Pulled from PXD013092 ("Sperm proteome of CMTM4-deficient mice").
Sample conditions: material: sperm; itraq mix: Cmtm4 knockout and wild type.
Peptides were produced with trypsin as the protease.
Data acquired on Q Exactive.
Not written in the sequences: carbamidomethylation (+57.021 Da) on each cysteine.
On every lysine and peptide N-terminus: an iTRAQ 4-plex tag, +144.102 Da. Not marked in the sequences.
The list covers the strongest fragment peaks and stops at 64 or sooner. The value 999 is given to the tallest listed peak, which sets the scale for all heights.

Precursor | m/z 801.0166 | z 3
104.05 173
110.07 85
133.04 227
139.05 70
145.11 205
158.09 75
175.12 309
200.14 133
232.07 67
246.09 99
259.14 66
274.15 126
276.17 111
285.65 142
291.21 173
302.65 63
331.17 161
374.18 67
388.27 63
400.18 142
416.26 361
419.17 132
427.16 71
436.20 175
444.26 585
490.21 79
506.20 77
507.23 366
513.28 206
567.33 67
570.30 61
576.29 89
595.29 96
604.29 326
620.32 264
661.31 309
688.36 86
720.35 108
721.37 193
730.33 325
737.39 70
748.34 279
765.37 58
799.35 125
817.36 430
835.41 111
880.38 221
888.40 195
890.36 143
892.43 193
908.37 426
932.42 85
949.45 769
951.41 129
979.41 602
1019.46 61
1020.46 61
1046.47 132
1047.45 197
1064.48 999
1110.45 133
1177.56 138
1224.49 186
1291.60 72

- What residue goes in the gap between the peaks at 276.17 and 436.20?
  A difference of 160.03 is observed; it matches cysteine (C) with carbamidomethylation, residue mass 160.03.

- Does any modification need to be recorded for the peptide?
  Yes. Mods: deamidation on N12.

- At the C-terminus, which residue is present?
  It is arginine (R).

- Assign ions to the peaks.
  y1 +R 175.12, y2 +T 276.17, y3 +C 436.20, y4 +A 507.23, y5 +L 620.32, y6 +T 721.37, y7 +N 835.41, y8 +G 892.43, y9 +G 949.45, y10 +N(+0.98) 1064.48, y11 +I 1177.56, y12 +N 1291.60, b1 +E 274.15, b2 +G 331.17, b3 +I 444.26, b4 +C 604.29, b5 +G 661.31, b6 +S 748.34, b7 +C 908.37, b8 +A 979.41, b9 +M 1110.45, b10 +N 1224.49, y1-17 158.09, y2-17 259.14, y3-17 419.17, y4-17 490.21, y9-17 932.42, y10-18 1046.47, y10-17 1047.45, b6-18 730.33, b7-18 890.36, a3 416.26, a4 576.29, a6 720.35, a7 880.38, a8 951.41, internal CA 232.07, internal MN 246.09, internal NIN(+0.98)G 400.18, immonium M 104.05, immonium C(cam) 133.04, tag ion 145.11

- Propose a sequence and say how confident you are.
  EGICGSCAMNIN(+0.98)GGNTLACTR (prob. 0.99)